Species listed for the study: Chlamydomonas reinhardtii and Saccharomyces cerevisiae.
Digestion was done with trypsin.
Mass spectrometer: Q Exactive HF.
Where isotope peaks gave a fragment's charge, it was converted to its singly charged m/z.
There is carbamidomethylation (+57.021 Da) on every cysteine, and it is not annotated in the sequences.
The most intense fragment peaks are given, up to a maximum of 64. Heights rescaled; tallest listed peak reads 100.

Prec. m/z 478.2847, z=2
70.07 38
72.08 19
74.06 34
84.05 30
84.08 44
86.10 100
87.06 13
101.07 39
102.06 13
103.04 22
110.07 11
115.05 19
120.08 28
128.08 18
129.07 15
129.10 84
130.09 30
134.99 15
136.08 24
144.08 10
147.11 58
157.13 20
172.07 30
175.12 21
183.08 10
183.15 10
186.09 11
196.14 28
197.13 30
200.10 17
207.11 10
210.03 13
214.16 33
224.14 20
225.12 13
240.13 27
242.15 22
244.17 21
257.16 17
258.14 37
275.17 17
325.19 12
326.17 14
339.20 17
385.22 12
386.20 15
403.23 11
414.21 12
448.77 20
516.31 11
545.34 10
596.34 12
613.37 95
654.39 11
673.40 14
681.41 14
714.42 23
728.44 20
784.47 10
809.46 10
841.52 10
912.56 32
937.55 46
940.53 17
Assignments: 147.11 = y1 +K | 275.17 = y2 +Q | 403.23 = y3 +Q | 516.31 = y4 +L | 613.37 = y5 +P | 714.42 = y6 +T | 242.15 = b2 +QL | 809.46 = b7 | 129.10 = y1-H2O | 130.09 = y1-NH3 | 257.16 = y2-H2O | 258.14 = y2-NH3 | 385.22 = y3-H2O | 386.20 = y3-NH3 | 596.34 = y5-NH3 | 224.14 = b2-H2O | 225.12 = b2-NH3 | 325.19 = b3-H2O | 326.17 = b3-NH3 | 101.07 = a1 | 214.16 = a2 | 339.20 = int(PLQ) | 70.07 = immonium P | 74.06 = immonium T | 84.05 = immonium Q-NH3 | 84.08 = immonium K-NH3 | 86.10 = immonium L/I
Sequence: QLTPLQQK
Confidence: good, 90%
Modifications: none | Elemental formula: C42H74N12O13 | Precursor mass error: +5.2 ppm | Backbone bonds with an ion: 6 of 7 | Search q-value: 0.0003 | From protein: 25S rRNA (adenine(645)-N(1))-methyltransferase (RRP8, P38961) | Observed mass: 954.555 Da | Order taken from the database: Q1-L2